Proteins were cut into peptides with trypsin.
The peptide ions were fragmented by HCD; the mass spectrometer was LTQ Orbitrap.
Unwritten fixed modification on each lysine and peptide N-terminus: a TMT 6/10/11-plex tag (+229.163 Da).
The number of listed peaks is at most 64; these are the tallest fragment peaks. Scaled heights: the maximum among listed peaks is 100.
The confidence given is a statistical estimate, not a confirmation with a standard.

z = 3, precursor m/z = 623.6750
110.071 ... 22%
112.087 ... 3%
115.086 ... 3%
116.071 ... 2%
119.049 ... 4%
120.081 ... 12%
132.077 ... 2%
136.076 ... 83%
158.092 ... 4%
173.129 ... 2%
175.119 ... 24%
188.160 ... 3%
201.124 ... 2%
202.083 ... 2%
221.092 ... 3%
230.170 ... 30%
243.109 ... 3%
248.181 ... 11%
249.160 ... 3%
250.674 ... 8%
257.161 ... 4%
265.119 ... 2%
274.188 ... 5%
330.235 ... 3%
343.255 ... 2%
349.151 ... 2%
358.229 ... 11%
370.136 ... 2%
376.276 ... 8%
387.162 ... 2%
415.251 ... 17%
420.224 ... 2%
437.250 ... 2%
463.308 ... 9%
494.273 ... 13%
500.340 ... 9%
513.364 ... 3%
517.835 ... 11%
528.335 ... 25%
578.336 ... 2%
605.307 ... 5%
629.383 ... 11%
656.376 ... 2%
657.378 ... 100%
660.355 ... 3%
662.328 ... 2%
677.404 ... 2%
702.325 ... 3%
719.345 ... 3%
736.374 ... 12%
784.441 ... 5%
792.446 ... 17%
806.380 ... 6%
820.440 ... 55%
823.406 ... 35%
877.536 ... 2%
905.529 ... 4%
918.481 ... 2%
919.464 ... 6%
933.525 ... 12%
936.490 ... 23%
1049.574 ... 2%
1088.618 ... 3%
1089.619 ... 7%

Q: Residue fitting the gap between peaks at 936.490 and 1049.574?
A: The difference is 113.084, which corresponds to leucine or isoleucine (L/I), residue mass 113.084.

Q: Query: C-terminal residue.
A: It is arginine (R).

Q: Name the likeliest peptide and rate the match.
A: QGIEYILSNQGYVR - 0.99

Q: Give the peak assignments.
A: y1 at 175.119 | y2 at 274.188 | y3 at 437.250 | y4 at 494.273 | y6 at 736.374 | y7 at 823.406 | y8 at 936.490 | y9 at 1049.574 | b1 at 358.229 | b2 at 415.251 | b3 at 528.335 | b4 at 657.378 | b5 at 820.440 | b6 at 933.525 | y1-NH3 at 158.092 | y2-NH3 at 257.161 | y3-NH3 at 420.224 | y5-NH3 at 605.307 | y6-NH3 at 719.345 | y7-NH3 at 806.380 | y8-H2O at 918.481 | y8-NH3 at 919.464 | a1 at 330.235 | a3 at 500.340 | a4 at 629.383 | a5 at 792.446 | a6 at 905.529 | LS-CO internal at 173.129 | LS internal at 201.124 | SN internal at 202.083 | GY internal at 221.092 | NQ internal at 243.109 | QGY internal at 349.151 | SNQG internal at 387.162 | immonium R-NH3 at 112.087 | immonium Y at 136.076 | tag ion at 230.170

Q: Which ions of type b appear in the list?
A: b1, b2, b3, b4, b5 and b6.

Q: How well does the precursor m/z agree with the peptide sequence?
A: Computed m/z 623.6738, giving +2.0 ppm error.

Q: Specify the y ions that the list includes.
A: y1, y2, y3, y4, y6, y7, y8 and y9.

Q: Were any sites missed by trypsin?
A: No site was missed.